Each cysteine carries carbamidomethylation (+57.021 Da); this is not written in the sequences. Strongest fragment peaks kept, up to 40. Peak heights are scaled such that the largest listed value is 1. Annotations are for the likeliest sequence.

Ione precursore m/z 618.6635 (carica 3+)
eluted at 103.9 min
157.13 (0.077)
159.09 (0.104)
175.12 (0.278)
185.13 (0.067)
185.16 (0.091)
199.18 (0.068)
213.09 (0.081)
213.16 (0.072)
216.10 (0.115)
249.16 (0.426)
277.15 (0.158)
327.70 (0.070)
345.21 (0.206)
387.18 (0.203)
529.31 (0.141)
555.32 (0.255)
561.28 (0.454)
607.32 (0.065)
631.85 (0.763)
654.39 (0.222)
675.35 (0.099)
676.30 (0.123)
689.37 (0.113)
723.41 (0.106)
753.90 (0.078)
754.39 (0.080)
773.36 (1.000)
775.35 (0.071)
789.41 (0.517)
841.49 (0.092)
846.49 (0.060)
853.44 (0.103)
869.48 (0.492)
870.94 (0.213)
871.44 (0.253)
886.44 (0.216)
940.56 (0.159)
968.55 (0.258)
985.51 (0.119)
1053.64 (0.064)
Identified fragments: {"159.09": "imm(W)", "175.12": "y1", "185.16": "VL-28 internal", "213.09": "PD internal", "213.16": "VL internal", "216.10": "SQ internal", "327.70": "b6^2", "387.18": "y6^2", "555.32": "b5", "561.28": "y4", "654.39": "b6", "676.30": "y5", "723.41": "b7-18", "773.36": "y6", "841.49": "a8", "869.48": "b8", "886.44": "y7", "940.56": "a9", "968.55": "b9", "985.51": "y8"}
Best hit: ARDVLVSQVLPDWAER
ID confidence: 0.90
PTMs: none
Monoisotopic mass: 1852.9795 Da
Precursor error: -5.9 ppm
Explained intensity: 55%
Cleavages seen: 8 of 15
Source protein: TRAP transporter, periplasmic protein (SPO1112, Q5LUE2)
Position in protein: 306-321
Measured neutral mass: 1852.969 Da

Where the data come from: Organisms in this study: Alteromonas macleodii and Ruegeria pomeroyi DSS-3. The sample: strain: DSS-3; material: cells; medium: acetate. Cleavage enzyme: trypsin. Instrument | Orbitrap Fusion.